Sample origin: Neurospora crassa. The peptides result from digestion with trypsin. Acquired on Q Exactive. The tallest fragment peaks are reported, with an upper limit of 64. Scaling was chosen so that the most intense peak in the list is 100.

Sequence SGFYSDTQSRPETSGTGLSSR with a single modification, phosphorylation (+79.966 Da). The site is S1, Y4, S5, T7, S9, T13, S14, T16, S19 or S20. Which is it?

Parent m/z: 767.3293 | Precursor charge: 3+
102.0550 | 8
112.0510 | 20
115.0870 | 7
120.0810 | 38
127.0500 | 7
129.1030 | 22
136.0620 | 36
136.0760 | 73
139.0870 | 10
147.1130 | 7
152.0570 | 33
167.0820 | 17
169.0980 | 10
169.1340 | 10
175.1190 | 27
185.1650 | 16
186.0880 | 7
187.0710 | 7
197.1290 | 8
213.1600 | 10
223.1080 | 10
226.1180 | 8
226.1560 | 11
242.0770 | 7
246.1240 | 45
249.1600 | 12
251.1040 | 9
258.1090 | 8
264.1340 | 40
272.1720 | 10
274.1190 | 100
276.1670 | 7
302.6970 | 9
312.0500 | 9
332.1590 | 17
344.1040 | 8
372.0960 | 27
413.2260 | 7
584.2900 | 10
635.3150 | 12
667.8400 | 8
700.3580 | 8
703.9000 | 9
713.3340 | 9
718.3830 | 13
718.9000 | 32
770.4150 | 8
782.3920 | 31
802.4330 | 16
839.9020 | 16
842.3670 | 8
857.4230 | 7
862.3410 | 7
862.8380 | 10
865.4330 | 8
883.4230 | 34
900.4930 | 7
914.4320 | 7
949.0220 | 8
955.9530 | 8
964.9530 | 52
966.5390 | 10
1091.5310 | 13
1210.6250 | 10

Answer: S1 (S[+79.9663]GFYSDTQSRPETSGTGLSSR). When tested against b3 at 372.0960 and y18++ at 964.9530, the placement at S1 holds and the placement at Y4 does not. Agreement with b3 at 372.0960, y17++ at 883.4230 and y18++ at 964.9530 is found for S1 but not for S5. There is a fit between y15++ at 782.3920, y17++ at 883.4230 and y18++ at 964.9530 and S1, and none between y15++ at 782.3920, y17++ at 883.4230 and y18++ at 964.9530 and T7.

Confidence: 99%
Fragment ions:
y1 175.1190
y9 865.4330
y11 1091.5310
y13++ 667.8400
y15++ 782.3920
y16++ 839.9020
y17++ 883.4230
y18++ 964.9530
b3 372.0960
y3-NH3 332.1590
y18-H2O++ 955.9530
b2-H3PO4 127.0500
b3-H3PO4 274.1190
b16-H3PO4++ 842.3670
a3 344.1040
int. YS-CO 223.1080
int. YS 251.1040
Imm-E 102.0550
Imm-F 120.0810
Imm-Y 136.0760